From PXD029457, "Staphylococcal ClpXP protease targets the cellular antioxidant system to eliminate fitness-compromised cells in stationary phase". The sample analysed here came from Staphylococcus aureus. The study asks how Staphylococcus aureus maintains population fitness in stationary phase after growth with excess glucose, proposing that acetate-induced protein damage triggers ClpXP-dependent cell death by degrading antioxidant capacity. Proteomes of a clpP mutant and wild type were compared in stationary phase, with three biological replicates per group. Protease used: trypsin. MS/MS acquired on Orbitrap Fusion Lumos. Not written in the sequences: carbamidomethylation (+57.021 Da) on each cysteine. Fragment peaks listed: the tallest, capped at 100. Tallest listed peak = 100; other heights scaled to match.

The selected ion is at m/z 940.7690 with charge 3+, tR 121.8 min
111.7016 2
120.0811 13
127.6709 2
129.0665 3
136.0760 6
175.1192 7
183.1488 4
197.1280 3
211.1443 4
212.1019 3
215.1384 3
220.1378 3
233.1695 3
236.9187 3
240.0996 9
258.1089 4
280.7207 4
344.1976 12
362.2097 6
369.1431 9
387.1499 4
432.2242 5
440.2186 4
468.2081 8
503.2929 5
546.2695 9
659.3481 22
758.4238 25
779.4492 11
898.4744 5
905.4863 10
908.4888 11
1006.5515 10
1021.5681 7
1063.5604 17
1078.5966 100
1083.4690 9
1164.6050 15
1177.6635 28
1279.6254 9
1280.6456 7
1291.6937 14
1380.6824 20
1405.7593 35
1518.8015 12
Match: EQEVFM(+15.99)GDFPLMTDTGTFVINGAER
P(correct): 0.70
Alternatives: EQEVFMGDFPLM(+15.99)TDTGTFVINGAER (0.30)
Same sequence; the site is what is uncertain.
Protein match: DNA-directed RNA polymerase subunit beta (rpoB, Q932F8); Taxon: Staphylococcus aureus; Measured neutral mass: 2819.285 Da
Peak labels (best match): 758.4238 [y7] | 659.3481 [y6] | 1380.6824 [y13] | 1063.5604 [y10] | 1164.6050 [y11] | 120.0811 [F immonium] | 1006.5515 [y9] | 905.4863 [y8] | 369.1431 [b3-H2O] | 546.2695 [y5] | 1279.6254 [y12] | 240.0996 [b2-H2O] | 468.2081 [b4-H2O] | 175.1192 [y1] | 432.2242 [y4] | 387.1499 [b3] | 258.1089 [b2]